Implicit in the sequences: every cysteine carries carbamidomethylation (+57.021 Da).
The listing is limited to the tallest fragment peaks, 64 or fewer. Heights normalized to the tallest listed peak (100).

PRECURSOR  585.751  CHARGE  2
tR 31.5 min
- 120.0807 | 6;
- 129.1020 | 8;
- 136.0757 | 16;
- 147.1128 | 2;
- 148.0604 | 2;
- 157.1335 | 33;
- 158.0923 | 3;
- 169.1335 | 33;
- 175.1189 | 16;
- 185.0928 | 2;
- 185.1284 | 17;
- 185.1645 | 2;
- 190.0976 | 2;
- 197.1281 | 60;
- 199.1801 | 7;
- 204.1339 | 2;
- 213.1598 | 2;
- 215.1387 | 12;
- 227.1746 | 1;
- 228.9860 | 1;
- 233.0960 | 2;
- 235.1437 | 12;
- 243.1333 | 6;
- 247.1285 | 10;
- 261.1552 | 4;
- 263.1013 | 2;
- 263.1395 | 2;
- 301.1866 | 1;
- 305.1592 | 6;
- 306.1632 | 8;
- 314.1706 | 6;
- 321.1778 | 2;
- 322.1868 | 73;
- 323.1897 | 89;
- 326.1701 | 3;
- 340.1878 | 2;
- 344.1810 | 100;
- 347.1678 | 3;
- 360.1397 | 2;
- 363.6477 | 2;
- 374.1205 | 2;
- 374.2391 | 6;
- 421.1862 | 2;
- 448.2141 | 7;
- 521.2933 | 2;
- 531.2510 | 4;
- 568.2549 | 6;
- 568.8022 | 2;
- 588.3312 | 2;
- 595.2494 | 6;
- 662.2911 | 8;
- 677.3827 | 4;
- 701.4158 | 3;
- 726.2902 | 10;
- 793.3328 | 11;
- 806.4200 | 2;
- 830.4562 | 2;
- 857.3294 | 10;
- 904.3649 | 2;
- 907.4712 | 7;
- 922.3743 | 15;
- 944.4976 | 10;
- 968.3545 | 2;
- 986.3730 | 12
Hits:
#1 ALEMMM[+15.9949]TGDR [98%]
Modified residues: oxidation on M6
Monoisotopic mass: 1169.4879 Da
Explained intensity: 24%
Bond coverage: 7 of 9
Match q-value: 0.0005
Interpreted peaks: a2 = 157.13 | y1-NH3 = 158.09 | y1 = 175.12 | b2 = 185.13 | b3 = 314.17 | y3 = 347.17 | y6^2+ = 363.65 | y4 = 448.21 | y5-CH4SO = 531.25 | y5 = 595.25 | y6-CH4SO = 662.29 | y6 = 726.29 | y7-CH4SO = 793.33 | y7 = 857.33 | y8-CH4SO = 922.37 | y8-H2O = 968.35 | y8 = 986.37
Apparently also in the isolation window: LINELMRPGK, charge 2, m/z 585.84; its peaks: y1 = 147.11 | y2 = 204.13 | b2 = 227.17 | y3 = 301.19 | y5 = 588.33 | y6 = 701.42 | y7 = 830.46 | y8 = 944.50

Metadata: Conditions of this sample: organism: Metallosphaera javensis and Candidatus Micrarchaeota ARM-1; material: whole cells; treatment: co-culture with symbiont ARM-1. Peptides were generated by digestion with trypsin. Instrument = Orbitrap Exploris 480; fragmentation = HCD.